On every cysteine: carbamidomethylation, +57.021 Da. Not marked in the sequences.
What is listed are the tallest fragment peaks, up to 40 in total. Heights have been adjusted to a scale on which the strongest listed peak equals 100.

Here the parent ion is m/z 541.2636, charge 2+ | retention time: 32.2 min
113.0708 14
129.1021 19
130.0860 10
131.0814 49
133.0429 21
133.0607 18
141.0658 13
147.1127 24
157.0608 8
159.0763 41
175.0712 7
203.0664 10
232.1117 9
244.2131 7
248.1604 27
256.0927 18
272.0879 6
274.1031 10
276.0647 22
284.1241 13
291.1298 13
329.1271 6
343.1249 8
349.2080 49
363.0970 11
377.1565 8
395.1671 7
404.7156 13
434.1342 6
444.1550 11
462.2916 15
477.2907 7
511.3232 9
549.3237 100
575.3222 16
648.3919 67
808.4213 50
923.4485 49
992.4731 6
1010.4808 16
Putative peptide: ASDCVSITTK, confident, 99%
Precursor mass error: +0.5 ppm; Cleavages seen: 9 of 9; From protein: EGF-like domain-containing protein (EHI_006980, A0A8U0WPN4); Precursor neutral mass: 1080.513 Da; Order not shown by the fragments: none
Peaks accounted for: 129.1021 is y1-H2O; 130.0860 is y1-NH3; 131.0814 is a2; 133.0429 is imm. C(cam); 141.0658 is b2-H2O; 147.1127 is y1; 159.0763 is b2; 175.0712 is SD-CO internal; 203.0664 is SD internal; 248.1604 is y2; 256.0927 is b3-H2O; 274.1031 is b3; 276.0647 is DC internal; 349.2080 is y3; 363.0970 is SDC internal; 404.7156 is y7²⁺; 434.1342 is b4; 462.2916 is y4; 549.3237 is y5; 648.3919 is y6; 808.4213 is y7; 923.4485 is y8; 992.4731 is y9-H2O; 1010.4808 is y9

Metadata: Sample origin: Entamoeba histolytica HM-1:IMSS. Sample conditions: strain: HM-1:IMSS; material: trophozoites; genotype: HA-EhRacM overexpression; treatment: DSP crosslinking; medium: BIS medium; extract: anti-HA co-immunoprecipitation eluate. Proteins were digested with trypsin. Recorded on Orbitrap Fusion Lumos.